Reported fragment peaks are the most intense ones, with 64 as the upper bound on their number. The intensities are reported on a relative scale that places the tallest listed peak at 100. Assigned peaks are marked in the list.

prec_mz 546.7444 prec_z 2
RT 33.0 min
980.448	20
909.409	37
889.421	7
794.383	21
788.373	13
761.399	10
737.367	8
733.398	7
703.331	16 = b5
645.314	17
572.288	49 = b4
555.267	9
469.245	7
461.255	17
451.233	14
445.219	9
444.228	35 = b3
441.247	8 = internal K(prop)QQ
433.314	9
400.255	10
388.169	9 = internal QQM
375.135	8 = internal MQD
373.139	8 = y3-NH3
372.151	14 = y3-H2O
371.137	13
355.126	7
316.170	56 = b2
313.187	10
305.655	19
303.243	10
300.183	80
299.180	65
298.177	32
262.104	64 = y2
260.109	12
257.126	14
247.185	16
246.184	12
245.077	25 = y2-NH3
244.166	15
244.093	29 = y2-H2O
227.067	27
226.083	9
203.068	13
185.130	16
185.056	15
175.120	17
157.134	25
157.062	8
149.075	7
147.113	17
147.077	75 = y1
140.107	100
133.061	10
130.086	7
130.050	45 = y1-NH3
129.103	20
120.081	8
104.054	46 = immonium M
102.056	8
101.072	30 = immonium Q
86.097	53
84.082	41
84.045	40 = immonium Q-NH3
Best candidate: MK(prop)QQMQDQ
Assignment confidence: 90%
Lower-ranked matches: none found
Mods: propionylation on K2
Theoretical neutral mass: 1091.4740 Da
Mass error: +0.3 ppm
Share of listed intensity explained: 38%
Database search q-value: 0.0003
Protein: Septin-5 (SEPTIN5, Q99719)
Location: 362-369
Order not shown by the fragments: M1-K2

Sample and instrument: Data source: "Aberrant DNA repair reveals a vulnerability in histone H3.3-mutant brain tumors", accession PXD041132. The sample was sourced from Homo sapiens. Sample details: strain: U2OS; material: cells (histone gel bands from total extract). Proteolysis was carried out with trypsin. Fragmentation: HCD; instrument: Q Exactive HF.